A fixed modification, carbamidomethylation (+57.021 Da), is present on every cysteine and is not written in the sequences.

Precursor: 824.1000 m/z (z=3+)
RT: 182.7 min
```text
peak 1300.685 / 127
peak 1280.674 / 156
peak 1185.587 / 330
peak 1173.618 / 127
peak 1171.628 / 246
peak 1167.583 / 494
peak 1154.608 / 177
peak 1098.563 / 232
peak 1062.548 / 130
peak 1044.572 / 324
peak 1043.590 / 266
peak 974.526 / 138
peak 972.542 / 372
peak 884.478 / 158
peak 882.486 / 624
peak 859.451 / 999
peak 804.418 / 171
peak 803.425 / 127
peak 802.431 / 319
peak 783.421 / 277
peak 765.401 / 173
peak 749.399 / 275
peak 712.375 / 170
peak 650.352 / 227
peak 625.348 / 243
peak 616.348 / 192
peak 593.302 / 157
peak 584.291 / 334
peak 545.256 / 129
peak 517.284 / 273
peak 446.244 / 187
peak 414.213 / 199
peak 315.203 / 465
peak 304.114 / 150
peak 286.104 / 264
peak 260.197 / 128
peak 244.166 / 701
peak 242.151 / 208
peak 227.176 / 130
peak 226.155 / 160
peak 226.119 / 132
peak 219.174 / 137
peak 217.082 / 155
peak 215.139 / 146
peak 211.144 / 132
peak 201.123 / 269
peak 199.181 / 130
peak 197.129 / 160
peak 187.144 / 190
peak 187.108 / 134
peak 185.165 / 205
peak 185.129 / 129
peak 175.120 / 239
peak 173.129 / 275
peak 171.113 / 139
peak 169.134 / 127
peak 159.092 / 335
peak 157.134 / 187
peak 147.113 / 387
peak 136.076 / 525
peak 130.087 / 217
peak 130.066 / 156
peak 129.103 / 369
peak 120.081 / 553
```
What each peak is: F immonium (120.08), y_1-H2O (129.10), y_1-NH3 (130.09), y_1 (147.11), int AL-CO (157.13), W immonium (159.09), int AV (171.11), int LS-CO (173.13), int AL (185.13), int VS (187.11), int LS (201.12), int SE (217.08), y_2-H2O (226.16), int IQ (242.15), y_2 (244.17), int SES-H2O (286.10), int SES (304.11), y_3 (315.20), int GWVA (414.21), y_4 (446.24), y_5 (517.28), b_11-H2O++ (584.29), b_11++ (593.30), y_6 (616.35), b_5 (625.35), b_6 (712.38), b_14++ (749.40), b_7-H2O (765.40), b_7 (783.42), y_7 (802.43), y_8 (859.45), b_8 (882.49), y_9 (972.54), b_10 (1098.56), y_11-NH3 (1154.61), b_11-H2O (1167.58), y_11 (1171.63), b_11 (1185.59), b_12-H2O (1280.67)
Peptide: LFNHLSAVSESIQALGWVAMAPK picked at isotope +1
How sure: 90%
Mods: none; Explained intensity: 72%; Bonds covered: 16 of 22; Protein match: Adenylyl cyclase-associated protein 1 (CAP1, Q01518); Location: 127-149

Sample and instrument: Sample species: Homo sapiens. Sample details: run type: fraction series; strain: HEK293; material: cells; dose: 250 µg peptide; fraction: 06. enzyme=trypsin. Precursor fragmentation: HCD.